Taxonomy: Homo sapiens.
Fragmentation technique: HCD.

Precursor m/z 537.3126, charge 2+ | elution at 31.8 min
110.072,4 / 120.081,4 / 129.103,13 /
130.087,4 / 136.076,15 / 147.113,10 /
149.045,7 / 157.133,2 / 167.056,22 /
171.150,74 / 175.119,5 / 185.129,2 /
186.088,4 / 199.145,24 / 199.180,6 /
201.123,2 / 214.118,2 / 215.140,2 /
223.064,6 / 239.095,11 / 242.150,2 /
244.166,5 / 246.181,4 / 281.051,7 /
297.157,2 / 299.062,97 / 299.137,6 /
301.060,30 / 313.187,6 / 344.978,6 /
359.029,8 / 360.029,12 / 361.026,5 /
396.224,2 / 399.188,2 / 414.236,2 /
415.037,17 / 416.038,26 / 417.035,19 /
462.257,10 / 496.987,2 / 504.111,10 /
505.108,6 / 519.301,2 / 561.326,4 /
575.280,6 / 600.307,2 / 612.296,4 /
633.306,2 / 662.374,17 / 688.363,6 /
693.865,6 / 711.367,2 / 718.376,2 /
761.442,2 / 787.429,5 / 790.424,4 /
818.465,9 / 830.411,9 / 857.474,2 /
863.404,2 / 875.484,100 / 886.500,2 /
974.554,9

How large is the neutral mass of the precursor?
1072.611 Da, the result of (m/z minus 1.00728) times 2.

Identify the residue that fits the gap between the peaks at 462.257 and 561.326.
The step is 99.069; valine (V) has residue mass 99.068 and matches it.

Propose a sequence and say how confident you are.
VVGGVTVSEVK (prob. 99%)

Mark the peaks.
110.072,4 ? / 120.081,4 ? / 129.103,13 y(1)-H2O /
130.087,4 y(1)-NH3 / 136.076,15 ? / 147.113,10 y(1) /
149.045,7 ? / 157.133,2 ? / 167.056,22 ? /
171.150,74 a(2) / 175.119,5 ? / 185.129,2 ? /
186.088,4 ? / 199.145,24 b(2) / 199.180,6 ? /
201.123,2 ? / 214.118,2 int VGG / 215.140,2 ? /
223.064,6 ? / 239.095,11 ? / 242.150,2 ? /
244.166,5 ? / 246.181,4 y(2) / 281.051,7 ? /
297.157,2 ? / 299.062,97 ? / 299.137,6 ? /
301.060,30 ? / 313.187,6 b(4) / 344.978,6 ? /
359.029,8 ? / 360.029,12 ? / 361.026,5 ? /
396.224,2 ? / 399.188,2 ? / 414.236,2 ? /
415.037,17 ? / 416.038,26 ? / 417.035,19 ? /
462.257,10 y(4) / 496.987,2 ? / 504.111,10 ? /
505.108,6 ? / 519.301,2 ? / 561.326,4 y(5) /
575.280,6 ? / 600.307,2 ? / 612.296,4 ? /
633.306,2 ? / 662.374,17 y(6) / 688.363,6 ? /
693.865,6 ? / 711.367,2 ? / 718.376,2 ? /
761.442,2 y(7) / 787.429,5 ? / 790.424,4 ? /
818.465,9 y(8) / 830.411,9 ? / 857.474,2 y(9)-H2O /
863.404,2 ? / 875.484,100 y(9) / 886.500,2 ? /
974.554,9 y(10)

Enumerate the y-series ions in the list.
y1, y2, y4, y5, y6, y7, y8, y9 and y10.

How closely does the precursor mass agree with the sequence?
The theoretical m/z is 537.3137, which gives an error of -2.0 ppm.

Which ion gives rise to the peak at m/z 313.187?
Identity of m/z 313.187: b(4) - the first 4 residues (VVGG), charge 1+.